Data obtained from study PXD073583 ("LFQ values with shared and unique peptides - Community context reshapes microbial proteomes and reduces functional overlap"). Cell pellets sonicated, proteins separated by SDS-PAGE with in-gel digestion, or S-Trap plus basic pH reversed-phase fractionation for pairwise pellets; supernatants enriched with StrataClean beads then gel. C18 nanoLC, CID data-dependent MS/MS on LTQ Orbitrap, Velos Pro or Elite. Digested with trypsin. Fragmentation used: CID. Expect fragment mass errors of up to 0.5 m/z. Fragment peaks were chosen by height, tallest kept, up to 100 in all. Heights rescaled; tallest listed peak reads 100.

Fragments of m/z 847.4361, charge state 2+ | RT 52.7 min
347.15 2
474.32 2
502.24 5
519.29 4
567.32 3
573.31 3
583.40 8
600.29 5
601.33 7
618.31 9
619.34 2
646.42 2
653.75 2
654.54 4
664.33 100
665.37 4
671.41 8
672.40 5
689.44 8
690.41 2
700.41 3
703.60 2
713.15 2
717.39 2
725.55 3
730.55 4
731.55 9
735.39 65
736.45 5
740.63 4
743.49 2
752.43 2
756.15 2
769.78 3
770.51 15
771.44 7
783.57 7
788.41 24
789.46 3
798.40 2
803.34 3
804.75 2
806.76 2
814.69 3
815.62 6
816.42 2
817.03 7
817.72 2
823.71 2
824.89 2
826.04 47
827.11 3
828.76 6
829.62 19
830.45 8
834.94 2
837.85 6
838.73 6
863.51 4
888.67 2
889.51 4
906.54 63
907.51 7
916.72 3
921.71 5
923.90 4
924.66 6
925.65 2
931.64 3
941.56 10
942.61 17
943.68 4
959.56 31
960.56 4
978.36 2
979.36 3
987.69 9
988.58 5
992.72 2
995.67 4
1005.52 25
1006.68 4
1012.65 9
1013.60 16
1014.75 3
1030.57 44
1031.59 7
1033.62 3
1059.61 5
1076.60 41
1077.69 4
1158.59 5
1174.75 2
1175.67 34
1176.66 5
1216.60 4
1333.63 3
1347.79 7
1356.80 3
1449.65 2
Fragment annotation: y3 (347.15) | b5-NH3 (502.24) | b5 (519.29) | y5 (567.32) | b6-H2O (600.29) | b6-NH3 (601.33) | b6 (618.31) | b6+i (619.34) | y6-H2O (646.42) | y6 (664.33) | y6+i (665.37) | b7-H2O (671.41) | b7 (689.44) | b7+i (690.41) | y7-H2O (717.39) | y7 (735.39) | y7+i (736.45) | b8-H2O (770.51) | b8 (788.41) | b8+i (789.46) | y8-NH3 (889.51) | y8 (906.54) | y8+i (907.51) | b9-H2O (941.56) | b9-NH3 (942.61) | b9-NH3+i (943.68) | b9 (959.56) | b9+i (960.56) | y9 (1005.52) | y9+i (1006.68) | b10-H2O (1012.65) | b10-NH3 (1013.60) | b10-NH3+i (1014.75) | b10 (1030.57) | b10+i (1031.59) | y10-NH3 (1059.61) | y10 (1076.60) | y10+i (1077.69) | y11-NH3 (1158.59) | y11 (1175.67) | y11+i (1176.66) | b13 (1347.79)
Top hit: GTFNVVAVK[+43.0058]APGYGDR, 90%
Modified residues: carbamylation on K9
Mass error: -0.4 ppm
Intensity explained: 69%
Bond coverage: 8 of 15
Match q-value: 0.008
Order not shown by the fragments: G1-V5, G12-Y13, G14-R16